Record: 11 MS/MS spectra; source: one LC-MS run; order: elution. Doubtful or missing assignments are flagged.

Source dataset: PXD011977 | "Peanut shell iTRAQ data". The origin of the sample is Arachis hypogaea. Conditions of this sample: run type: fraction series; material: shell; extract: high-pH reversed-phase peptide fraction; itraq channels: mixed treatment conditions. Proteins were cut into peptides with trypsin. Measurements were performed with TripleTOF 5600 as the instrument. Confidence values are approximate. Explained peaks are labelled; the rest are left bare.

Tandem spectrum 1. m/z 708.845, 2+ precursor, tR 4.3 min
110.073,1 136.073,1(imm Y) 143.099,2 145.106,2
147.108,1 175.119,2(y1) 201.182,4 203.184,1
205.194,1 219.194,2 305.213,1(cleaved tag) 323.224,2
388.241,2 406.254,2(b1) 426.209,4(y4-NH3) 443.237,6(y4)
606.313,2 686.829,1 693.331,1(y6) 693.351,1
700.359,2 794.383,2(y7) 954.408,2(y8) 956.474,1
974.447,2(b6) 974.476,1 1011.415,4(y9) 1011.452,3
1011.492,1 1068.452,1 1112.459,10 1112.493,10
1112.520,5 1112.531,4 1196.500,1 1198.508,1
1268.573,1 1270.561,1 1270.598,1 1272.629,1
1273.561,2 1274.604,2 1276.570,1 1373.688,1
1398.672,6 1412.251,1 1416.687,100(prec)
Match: [iTRAQ8plex]-TGC[Carbamidomethyl]TSYPGNR [very likely, 90%]
Elemental formula: C51[13C]7H93N18[15N]O20S

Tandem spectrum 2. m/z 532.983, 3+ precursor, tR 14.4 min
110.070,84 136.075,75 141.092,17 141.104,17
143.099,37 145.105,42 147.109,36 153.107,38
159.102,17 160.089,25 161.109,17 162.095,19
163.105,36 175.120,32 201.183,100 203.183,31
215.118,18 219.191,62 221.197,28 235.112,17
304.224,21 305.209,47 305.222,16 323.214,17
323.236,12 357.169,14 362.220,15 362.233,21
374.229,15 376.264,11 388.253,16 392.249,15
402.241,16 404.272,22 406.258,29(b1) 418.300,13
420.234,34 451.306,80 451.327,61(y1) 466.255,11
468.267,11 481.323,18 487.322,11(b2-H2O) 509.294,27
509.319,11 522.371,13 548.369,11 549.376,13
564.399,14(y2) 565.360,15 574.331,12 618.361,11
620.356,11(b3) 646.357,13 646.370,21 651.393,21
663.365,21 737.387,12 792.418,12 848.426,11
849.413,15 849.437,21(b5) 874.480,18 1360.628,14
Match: [iTRAQ8plex]-TVDNDLALK[iTRAQ8plex] [very likely, 90%]
Elemental formula: C56[13C]14H121N17[15N]2O22

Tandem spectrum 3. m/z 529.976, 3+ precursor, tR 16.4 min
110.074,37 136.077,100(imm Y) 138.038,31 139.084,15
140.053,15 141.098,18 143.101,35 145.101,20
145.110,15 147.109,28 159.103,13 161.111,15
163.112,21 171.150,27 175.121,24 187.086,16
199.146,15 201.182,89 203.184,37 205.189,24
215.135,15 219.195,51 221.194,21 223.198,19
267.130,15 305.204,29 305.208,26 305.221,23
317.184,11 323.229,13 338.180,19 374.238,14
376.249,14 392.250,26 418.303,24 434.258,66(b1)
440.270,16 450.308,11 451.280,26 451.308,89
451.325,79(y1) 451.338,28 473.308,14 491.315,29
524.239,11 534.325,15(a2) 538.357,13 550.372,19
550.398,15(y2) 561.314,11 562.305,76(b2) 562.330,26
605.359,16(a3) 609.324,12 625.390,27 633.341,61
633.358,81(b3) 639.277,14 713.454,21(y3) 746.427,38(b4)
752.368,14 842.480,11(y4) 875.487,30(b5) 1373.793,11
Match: [iTRAQ8plex]-EQAIEYVK[iTRAQ8plex] [near certain, 99%]
Elemental formula: C58[13C]14H118N16[15N]2O21

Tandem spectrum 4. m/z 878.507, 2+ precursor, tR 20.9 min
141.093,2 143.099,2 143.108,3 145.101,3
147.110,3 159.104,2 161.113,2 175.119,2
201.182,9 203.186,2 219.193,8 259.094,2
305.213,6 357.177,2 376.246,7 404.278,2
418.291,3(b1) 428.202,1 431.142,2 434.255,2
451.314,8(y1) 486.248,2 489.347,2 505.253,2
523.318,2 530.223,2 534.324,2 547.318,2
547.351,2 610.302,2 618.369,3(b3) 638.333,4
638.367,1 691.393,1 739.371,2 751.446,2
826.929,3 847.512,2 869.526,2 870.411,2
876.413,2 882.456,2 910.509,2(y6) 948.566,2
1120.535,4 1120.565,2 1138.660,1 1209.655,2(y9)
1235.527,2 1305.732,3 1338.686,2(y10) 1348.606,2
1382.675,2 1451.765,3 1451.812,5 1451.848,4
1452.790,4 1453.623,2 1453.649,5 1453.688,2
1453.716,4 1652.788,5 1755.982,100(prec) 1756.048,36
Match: [iTRAQ8plex]-LEALDASTAEK[iTRAQ8plex] [likely, 70%]

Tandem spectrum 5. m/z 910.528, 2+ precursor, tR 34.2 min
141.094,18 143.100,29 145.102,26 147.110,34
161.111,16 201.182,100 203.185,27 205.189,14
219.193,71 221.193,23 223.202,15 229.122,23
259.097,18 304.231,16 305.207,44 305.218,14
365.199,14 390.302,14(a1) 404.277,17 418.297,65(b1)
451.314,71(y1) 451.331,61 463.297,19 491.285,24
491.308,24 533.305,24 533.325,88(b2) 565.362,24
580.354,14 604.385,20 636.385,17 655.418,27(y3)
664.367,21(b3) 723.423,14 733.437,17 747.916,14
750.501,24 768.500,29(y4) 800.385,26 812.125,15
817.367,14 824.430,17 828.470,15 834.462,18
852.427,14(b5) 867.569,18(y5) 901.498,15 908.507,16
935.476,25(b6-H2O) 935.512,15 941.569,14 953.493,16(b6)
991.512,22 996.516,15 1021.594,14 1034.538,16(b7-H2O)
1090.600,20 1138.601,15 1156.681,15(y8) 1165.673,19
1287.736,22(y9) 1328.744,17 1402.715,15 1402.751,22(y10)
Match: [iTRAQ8plex]-IDMSTTVLGFK[iTRAQ8plex] [near certain, 99%]
Elemental formula: C68[13C]14H138N18[15N]2O23S

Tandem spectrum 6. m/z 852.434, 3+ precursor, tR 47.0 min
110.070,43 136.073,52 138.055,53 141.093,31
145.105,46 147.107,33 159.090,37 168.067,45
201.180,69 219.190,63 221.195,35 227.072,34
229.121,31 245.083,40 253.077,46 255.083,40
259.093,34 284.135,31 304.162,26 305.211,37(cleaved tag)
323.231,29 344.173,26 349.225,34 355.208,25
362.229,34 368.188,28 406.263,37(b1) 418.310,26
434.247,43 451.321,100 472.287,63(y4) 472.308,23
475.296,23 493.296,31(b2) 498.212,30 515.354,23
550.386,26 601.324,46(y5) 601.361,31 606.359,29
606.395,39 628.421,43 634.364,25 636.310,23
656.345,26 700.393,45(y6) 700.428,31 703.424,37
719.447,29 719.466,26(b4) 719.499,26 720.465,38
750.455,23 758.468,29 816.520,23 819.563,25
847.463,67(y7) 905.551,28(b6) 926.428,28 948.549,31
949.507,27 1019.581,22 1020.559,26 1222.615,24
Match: [iTRAQ8plex]-TSILVSEEDEEATFVEPSLR [very likely, 90%]
Elemental formula: C104[13C]7H179N26[15N]O41

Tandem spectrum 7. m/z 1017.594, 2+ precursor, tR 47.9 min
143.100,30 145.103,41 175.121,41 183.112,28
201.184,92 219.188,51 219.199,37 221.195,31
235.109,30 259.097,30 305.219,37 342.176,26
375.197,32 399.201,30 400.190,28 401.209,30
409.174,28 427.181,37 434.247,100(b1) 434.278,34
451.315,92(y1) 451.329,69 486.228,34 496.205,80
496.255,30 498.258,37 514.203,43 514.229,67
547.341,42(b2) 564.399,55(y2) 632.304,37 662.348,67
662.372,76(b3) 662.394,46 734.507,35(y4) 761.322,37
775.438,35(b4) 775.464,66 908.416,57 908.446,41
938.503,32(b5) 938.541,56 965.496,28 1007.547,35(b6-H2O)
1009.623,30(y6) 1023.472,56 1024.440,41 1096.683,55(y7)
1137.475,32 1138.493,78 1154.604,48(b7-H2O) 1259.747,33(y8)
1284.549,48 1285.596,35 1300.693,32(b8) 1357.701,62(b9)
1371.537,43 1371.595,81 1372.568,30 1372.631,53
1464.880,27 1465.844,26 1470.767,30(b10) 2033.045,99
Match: [iTRAQ8plex]-EIDLYSFQGLLK[iTRAQ8plex] [near certain, 99%]
Elemental formula: C81[13C]14H152N20[15N]2O26

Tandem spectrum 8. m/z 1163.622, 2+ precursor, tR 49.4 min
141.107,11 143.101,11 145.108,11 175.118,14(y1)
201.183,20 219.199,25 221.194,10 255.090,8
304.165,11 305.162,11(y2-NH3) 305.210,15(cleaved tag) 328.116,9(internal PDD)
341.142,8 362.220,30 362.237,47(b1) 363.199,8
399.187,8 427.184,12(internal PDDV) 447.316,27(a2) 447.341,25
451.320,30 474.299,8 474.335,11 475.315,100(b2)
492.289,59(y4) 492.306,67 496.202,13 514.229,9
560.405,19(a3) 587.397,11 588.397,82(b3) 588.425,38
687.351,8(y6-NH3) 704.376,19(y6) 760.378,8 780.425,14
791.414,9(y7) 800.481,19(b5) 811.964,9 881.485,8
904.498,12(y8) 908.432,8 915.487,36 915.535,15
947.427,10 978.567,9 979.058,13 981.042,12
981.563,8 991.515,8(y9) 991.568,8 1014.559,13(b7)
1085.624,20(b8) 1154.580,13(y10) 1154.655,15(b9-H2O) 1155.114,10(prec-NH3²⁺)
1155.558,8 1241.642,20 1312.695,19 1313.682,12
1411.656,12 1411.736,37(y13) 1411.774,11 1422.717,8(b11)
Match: [iTRAQ8plex]-GILPDDVASYSLSPDGLFR [near certain, 99%]
Elemental formula: C98[13C]7H164N25[15N]O33

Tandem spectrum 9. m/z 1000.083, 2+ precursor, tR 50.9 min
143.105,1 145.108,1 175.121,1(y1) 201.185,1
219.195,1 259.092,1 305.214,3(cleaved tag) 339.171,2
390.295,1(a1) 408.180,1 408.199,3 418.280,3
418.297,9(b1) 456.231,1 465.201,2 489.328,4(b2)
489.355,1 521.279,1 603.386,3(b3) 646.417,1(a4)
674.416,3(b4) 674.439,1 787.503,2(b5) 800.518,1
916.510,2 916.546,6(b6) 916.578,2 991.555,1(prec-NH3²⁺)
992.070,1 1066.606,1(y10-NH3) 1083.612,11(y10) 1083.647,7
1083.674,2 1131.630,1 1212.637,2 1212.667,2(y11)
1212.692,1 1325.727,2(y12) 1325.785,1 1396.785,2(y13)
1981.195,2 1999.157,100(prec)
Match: [iTRAQ8plex]-IANALEPGETVLQALR [very likely, 90%]
Elemental formula: C81[13C]7H151N24[15N]O27

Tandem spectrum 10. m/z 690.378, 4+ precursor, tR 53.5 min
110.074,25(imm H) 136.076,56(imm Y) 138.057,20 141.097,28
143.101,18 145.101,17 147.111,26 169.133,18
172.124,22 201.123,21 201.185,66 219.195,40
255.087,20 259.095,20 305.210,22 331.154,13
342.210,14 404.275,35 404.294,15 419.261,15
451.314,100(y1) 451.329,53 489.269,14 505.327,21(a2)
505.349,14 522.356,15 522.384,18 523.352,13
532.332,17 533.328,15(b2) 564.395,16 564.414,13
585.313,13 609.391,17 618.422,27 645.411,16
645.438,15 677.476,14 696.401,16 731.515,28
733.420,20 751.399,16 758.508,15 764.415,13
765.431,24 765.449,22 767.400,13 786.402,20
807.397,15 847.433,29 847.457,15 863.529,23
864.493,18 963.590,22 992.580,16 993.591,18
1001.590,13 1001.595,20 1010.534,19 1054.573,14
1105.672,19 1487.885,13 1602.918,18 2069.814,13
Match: [iTRAQ8plex]-DIYNIFEHEFLPSDLAVK[iTRAQ8plex] [toss-up, 60%]

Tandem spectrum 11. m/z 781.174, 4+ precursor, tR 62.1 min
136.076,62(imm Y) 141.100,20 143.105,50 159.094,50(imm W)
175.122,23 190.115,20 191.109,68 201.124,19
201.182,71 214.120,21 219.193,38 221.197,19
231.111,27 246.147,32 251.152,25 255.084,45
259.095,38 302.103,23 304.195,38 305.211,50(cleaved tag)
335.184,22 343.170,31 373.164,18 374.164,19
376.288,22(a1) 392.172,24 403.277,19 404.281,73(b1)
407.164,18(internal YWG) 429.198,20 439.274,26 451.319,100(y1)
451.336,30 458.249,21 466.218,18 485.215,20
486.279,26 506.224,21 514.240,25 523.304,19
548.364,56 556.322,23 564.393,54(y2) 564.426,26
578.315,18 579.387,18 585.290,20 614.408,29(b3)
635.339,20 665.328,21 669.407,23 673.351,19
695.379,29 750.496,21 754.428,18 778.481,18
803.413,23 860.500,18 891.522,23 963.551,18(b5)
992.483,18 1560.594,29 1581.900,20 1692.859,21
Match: [iTRAQ8plex]-VPLYWGITADGYVAFADDADILK[iTRAQ8plex] [toss-up, 60%]